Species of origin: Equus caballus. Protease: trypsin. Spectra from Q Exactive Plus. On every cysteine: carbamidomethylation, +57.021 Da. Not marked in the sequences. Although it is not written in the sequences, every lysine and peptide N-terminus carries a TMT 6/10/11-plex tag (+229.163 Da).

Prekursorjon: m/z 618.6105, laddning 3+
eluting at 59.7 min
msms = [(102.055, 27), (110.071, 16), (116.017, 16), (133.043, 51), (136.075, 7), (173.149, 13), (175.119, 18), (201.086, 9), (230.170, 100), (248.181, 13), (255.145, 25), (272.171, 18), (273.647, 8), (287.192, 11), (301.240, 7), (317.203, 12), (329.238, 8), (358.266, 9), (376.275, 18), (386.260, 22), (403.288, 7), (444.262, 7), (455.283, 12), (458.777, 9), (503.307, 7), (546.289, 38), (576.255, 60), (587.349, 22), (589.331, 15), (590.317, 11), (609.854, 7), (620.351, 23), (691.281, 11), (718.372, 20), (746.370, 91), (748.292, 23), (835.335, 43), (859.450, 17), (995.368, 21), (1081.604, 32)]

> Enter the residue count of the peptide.
The peptide is 15 residues long.

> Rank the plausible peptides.
GVCAELCSGDGSCPR (very strong)

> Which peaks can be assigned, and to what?
102.055 is imm(E) | 133.043 is imm(C(cam)) | 175.119 is y1 | 201.086 is AE internal | 230.170 is tag ion | 255.145 is y2-NH3 | 272.171 is y2 | 287.192 is b1 | 358.266 is a2 | 386.260 is b2 | 546.289 is b3 | 576.255 is y5 | 691.281 is y6 | 718.372 is a5 | 746.370 is b5 | 835.335 is y8 | 859.450 is b6 | 995.368 is y9

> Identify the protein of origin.
WAP domain-containing protein (F6VSH5), residues 29 to 43.

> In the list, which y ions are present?
y1, y2, y5, y6, y8 and y9.

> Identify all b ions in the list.
b1, b2, b3, b5 and b6.